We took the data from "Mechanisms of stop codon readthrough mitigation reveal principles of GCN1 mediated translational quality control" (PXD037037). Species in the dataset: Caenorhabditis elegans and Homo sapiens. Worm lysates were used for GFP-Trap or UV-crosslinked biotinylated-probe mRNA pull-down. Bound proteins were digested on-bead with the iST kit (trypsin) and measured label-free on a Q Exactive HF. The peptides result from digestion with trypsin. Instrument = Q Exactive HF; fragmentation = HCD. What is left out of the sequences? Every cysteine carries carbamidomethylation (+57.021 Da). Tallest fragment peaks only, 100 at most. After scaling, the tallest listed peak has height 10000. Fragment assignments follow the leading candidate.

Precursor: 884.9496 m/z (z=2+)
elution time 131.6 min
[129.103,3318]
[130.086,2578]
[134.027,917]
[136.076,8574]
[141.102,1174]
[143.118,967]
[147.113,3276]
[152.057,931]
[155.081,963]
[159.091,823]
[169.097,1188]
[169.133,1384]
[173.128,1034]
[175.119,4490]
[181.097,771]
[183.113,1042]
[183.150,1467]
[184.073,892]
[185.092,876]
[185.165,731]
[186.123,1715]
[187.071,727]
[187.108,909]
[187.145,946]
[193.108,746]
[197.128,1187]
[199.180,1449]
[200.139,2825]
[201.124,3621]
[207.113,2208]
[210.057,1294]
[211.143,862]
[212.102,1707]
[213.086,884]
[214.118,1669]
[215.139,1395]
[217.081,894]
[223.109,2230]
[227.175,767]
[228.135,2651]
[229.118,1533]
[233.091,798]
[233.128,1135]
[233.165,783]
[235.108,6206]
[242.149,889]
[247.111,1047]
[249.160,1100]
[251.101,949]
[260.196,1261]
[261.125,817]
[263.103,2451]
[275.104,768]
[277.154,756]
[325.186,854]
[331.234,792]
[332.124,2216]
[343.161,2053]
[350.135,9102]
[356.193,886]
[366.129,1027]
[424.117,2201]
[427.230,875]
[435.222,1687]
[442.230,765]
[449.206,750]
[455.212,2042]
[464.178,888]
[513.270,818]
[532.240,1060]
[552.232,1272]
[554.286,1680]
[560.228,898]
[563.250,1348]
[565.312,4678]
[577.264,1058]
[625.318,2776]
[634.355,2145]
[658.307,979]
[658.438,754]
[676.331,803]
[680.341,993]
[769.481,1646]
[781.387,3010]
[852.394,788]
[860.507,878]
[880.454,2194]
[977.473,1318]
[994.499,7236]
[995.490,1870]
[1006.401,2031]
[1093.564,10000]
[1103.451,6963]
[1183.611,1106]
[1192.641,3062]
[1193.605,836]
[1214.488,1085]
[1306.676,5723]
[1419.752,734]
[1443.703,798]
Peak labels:
136.076 imm Y
173.128 VT-CO internal
175.119 y1
183.113 VT-H2O internal
186.123 NV-CO internal
187.071 AD internal
200.139 IN-CO internal
201.124 VT internal
207.113 a2
214.118 NV internal
217.081 TD internal
228.135 IN internal
229.118 DI internal
235.108 b2
249.160 YI-CO internal
277.154 YI internal
332.124 b3-H2O
343.161 DIN internal
350.135 b3
427.230 NVVN internal
442.230 DINV internal
565.312 y4
577.264 b5
676.331 b6
680.341 y5
781.387 y6
880.454 y7
977.473 y8-NH3
994.499 y8
1093.564 y9
1192.641 y10
1306.676 y11
1419.752 y12
Putative IDs:
1. YADINVVNVTDNYIR, probability 99%
Elemental formula: C78H121N21O26 | Monoisotopic mass: 1767.8792 Da | Backbone bonds with an ion: 11 of 14 | From protein: E3 ubiquitin-protein ligase E3D (CELE_Y71H2AM.3, Q2AAC0) | Protein positions: 56-70 | Precursor neutral mass: 1767.885 Da